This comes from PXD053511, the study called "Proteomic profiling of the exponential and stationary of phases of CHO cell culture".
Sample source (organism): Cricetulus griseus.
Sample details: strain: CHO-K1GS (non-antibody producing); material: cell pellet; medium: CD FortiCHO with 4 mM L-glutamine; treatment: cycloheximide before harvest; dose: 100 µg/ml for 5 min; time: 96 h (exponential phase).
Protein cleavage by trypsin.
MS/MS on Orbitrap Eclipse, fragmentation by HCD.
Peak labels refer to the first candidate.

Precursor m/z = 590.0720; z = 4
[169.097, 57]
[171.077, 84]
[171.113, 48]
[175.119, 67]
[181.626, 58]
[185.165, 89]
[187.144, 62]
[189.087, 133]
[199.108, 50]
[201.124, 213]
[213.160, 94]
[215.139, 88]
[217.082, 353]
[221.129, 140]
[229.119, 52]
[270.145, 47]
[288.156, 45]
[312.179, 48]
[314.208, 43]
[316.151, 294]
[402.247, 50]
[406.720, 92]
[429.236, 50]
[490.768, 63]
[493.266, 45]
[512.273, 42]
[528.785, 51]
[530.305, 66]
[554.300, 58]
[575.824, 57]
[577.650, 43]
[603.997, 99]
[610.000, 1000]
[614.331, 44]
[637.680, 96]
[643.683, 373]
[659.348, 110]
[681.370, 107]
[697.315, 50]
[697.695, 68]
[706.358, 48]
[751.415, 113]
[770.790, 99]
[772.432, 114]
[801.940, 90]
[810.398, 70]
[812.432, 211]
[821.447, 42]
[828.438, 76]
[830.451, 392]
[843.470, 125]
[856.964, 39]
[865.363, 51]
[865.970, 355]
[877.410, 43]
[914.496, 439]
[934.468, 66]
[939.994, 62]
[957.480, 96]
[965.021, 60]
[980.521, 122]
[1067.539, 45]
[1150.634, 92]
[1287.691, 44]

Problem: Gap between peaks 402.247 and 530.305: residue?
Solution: The spacing comes out at 128.058. That corresponds to glutamine (Q), residue mass 128.059.

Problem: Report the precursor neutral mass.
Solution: From (m/z − 1.00728) × 4 we get 2356.259 Da.

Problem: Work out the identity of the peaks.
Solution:
y(1)+ 175.119
y(4)+ 402.247
y(5)+ 530.305
y(6)+ 659.348
y(7)+ 772.432
y(8)+ 843.470
y(9)+ 980.521
y(9)++ 490.768
y(11)+ 1150.634
y(11)++ 575.824
y(12)+ 1287.691
y(14)++ 751.415
y(15)++ 801.940
y(16)++ 830.451
y(17)++ 865.970
y(17)+++ 577.650
y(19)++ 965.021
y(19)+++ 643.683
b(2)+ 217.082
b(3)+ 316.151
b(4)+ 429.236
y(16)-H2O++ 821.447
y(17)-H2O++ 856.964
b(5)-H2O+ 512.273
a(2)+ 189.087
a(3)+ 288.156
internal PA 169.097
internal GL 171.113
internal VL-CO 185.165
internal LT-CO 187.144
internal TP 199.108
internal VL 213.160
internal LT 215.139
internal TPA 270.145
internal VLT 314.208

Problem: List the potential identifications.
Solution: TDVLTPAGTTIHGLHALEQGGLR [99%]
Likely also present: DIRPGAAFEPTYIYR, charge 3, m/z 590.31; its peaks: b(2)+ 229.119, y(4)+ 614.331, b(7)+ 681.370, y(6)+ 812.432, b(8)+ 828.438, b(9)+ 957.480